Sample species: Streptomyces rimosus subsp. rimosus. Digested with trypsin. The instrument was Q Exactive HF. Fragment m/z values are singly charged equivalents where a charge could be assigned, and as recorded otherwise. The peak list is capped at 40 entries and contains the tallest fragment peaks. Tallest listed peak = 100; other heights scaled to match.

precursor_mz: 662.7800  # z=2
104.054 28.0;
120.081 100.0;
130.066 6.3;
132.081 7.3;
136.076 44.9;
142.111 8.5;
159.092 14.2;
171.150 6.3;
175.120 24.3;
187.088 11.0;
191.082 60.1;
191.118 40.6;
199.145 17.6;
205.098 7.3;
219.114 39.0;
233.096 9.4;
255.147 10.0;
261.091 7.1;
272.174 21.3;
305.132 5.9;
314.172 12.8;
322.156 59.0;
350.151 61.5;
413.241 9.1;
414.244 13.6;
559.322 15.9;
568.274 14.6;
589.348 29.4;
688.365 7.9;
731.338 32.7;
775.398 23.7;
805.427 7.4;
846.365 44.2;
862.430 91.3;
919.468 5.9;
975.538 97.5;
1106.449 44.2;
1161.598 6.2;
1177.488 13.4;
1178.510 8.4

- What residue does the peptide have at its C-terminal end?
  R, that is, arginine.

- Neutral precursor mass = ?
  The neutral mass is 1323.545 Da, from (m/z − 1.00728) × 2.

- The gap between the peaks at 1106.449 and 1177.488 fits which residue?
  Spacing 71.039 -> alanine (A), residue mass 71.037.

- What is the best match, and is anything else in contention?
  FAMEDYTYER (confidence 99%)

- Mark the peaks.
  imm M (104.054); imm F (120.081); imm Y (136.076); y1 (175.120); a2 (191.118); b2 (219.114); internal-ME-CO (233.096); internal-ME (261.091); a3 (322.156); b3 (350.151); y4 (568.274); y5 (731.338); y6 (846.365); y8 (1106.449); y9 (1177.488)